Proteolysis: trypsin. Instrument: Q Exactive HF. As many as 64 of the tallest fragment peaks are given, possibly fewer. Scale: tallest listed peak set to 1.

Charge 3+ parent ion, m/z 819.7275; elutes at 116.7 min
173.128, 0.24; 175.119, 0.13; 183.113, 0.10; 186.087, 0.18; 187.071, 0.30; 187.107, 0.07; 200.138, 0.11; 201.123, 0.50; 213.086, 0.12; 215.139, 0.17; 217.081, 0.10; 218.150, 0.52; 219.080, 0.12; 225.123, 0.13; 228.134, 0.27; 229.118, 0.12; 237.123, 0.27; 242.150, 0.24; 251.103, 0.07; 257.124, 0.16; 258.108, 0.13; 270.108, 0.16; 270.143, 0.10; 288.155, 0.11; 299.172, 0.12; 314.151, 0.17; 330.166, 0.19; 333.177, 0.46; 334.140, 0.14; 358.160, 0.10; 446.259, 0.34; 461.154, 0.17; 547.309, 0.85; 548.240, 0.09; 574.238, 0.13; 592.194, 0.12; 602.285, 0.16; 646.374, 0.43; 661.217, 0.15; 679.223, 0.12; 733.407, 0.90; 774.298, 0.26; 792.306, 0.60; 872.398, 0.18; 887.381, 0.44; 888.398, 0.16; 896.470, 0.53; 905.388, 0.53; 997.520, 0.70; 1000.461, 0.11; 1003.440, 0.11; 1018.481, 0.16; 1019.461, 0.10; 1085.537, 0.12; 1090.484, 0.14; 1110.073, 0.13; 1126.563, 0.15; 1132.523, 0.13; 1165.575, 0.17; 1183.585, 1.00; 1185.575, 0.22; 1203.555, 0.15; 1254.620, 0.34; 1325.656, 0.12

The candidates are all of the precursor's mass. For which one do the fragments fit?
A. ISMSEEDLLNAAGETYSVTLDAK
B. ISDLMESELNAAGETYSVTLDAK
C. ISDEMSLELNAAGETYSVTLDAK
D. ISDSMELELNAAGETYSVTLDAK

ISMSEEDLLNAAGETYSVTLDAK, labeled A.

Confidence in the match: confident
Marked peaks: a_2 = 173.13, b_2-H2O = 183.11, int. NA = 186.09, int. GE = 187.07, int. SV = 187.11, y_2-H2O = 200.14, b_2 = 201.12, int. TL = 215.14, int. SE = 217.08, y_2 = 218.15, int. SM = 219.08, int. LN = 228.13, int. DL = 229.12, int. YS = 251.10, int. NAA = 257.12, int. AGE = 258.11, int. SVT-H2O = 270.14, int. SVT = 288.16, int. LNA = 299.17, b_3-H2O = 314.15, int. TLD = 330.17, y_3 = 333.18, int. EDL = 358.16, y_4 = 446.26, int. SEED = 461.15, y_5 = 547.31, b_5 = 548.24, y_6 = 646.37, y_7 = 733.41, b_7-H2O = 774.30, b_7 = 792.31, b_8-H2O = 887.38, y_8 = 896.47, b_8 = 905.39, y_9 = 997.52, b_9-H2O = 1000.46, b_9 = 1018.48, y_10 = 1126.56, b_10 = 1132.52, y_11-H2O = 1165.58, y_11 = 1183.59, b_11 = 1203.56, y_12 = 1254.62, y_13 = 1325.66